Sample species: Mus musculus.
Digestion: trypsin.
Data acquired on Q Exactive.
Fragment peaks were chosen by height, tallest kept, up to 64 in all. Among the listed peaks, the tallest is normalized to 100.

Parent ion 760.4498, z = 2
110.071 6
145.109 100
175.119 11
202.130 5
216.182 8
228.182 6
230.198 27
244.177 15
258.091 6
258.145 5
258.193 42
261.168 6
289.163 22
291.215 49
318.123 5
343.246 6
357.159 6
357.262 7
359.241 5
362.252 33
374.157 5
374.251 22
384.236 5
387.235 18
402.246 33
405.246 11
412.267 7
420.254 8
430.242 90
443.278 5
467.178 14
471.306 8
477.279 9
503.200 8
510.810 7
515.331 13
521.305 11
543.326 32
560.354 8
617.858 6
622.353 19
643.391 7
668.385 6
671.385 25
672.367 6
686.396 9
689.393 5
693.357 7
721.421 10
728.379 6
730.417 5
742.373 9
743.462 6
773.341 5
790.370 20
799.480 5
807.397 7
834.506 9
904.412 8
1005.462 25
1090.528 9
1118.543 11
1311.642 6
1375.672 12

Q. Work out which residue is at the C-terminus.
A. K, lysine.

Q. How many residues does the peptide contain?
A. Its length is 11 residues.

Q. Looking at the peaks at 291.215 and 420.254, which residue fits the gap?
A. Observed difference: 129.039. Matching residue: glutamate (E). Residue mass: 129.043.

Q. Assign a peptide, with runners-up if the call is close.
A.
1) [+144.1021]-LVNSQLVTTEK[+144.1021] (prob. 99%)

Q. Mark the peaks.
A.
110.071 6 ?
145.109 100 intact tag
175.119 11 ?
202.130 5 ?
216.182 8 ?
228.182 6 ?
230.198 27 a(1)
244.177 15 ?
258.091 6 ?
258.145 5 ?
258.193 42 b(1)
261.168 6 ?
289.163 22 ?
291.215 49 y(1)
318.123 5 ?
343.246 6 ?
357.159 6 ?
357.262 7 b(2)
359.241 5 ?
362.252 33 ?
374.157 5 ?
374.251 22 ?
384.236 5 ?
387.235 18 ?
402.246 33 y(2)-18
405.246 11 ?
412.267 7 ?
420.254 8 y(2)
430.242 90 ?
443.278 5 ?
467.178 14 ?
471.306 8 b(3)
477.279 9 ?
503.200 8 ?
510.810 7 ?
515.331 13 ?
521.305 11 y(3)
543.326 32 ?
560.354 8 ?
617.858 6 ?
622.353 19 y(4)
643.391 7 ?
668.385 6 b(5)-18
671.385 25 ?
672.367 6 ?
686.396 9 b(5)
689.393 5 ?
693.357 7 ?
721.421 10 y(5)
728.379 6 ?
730.417 5 ?
742.373 9 ?
743.462 6 ?
773.341 5 ?
790.370 20 ?
799.480 5 b(6)
807.397 7 ?
834.506 9 y(6)
904.412 8 ?
1005.462 25 ?
1090.528 9 ?
1118.543 11 ?
1311.642 6 ?
1375.672 12 ?